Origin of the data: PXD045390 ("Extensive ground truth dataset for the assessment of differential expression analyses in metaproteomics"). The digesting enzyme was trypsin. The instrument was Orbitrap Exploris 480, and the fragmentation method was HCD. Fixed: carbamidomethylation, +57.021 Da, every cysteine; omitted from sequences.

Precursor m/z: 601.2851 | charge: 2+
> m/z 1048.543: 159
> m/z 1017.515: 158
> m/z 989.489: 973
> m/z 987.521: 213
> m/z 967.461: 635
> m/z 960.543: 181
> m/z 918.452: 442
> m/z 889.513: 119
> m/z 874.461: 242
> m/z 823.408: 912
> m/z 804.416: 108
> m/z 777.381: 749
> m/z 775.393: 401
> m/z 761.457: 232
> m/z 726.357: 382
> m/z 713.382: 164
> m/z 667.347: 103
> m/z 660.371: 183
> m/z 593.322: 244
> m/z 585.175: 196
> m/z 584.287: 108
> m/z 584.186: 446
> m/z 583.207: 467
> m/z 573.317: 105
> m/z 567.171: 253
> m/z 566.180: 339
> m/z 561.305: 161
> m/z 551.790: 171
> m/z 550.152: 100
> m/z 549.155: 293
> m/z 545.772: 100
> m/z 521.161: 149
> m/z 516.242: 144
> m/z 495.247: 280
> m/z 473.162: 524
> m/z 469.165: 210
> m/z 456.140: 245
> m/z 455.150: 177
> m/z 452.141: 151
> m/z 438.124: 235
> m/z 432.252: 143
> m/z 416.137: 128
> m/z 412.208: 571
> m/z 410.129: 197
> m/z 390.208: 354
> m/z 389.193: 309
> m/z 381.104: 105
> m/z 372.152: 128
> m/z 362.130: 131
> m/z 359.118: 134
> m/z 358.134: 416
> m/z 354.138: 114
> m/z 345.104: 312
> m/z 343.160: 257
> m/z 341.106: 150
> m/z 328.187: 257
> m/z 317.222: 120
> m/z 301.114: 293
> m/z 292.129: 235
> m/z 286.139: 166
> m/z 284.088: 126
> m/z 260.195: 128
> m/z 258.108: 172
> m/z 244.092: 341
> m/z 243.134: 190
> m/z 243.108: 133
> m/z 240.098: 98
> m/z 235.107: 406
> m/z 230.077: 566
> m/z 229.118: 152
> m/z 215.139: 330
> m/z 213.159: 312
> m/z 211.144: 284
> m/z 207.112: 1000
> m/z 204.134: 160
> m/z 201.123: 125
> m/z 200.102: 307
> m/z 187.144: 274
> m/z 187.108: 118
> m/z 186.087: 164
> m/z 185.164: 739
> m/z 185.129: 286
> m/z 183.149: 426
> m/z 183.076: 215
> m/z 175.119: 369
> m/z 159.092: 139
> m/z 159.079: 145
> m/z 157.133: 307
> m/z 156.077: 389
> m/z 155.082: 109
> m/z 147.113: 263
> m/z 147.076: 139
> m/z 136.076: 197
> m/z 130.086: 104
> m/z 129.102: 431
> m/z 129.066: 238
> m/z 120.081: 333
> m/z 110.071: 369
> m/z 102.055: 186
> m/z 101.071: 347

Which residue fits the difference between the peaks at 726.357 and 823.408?
The gap equals 97.051 and corresponds to proline (P), which has a residue mass of 97.053.

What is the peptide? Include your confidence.
SFGSPPYYGAR
ID confidence: 99%

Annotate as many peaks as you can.
F immonium 120.081
Y immonium 136.076
y1 175.119
a2 207.112
b2 235.107
b3 292.129
y7^2 412.208
y6 726.357
y7 823.408
y9 967.461

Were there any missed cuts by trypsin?
None were missed.

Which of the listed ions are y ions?
y1, y6, y7 and y9.

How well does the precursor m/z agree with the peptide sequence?
Error -0.6 ppm vs. calculated m/z 601.2855.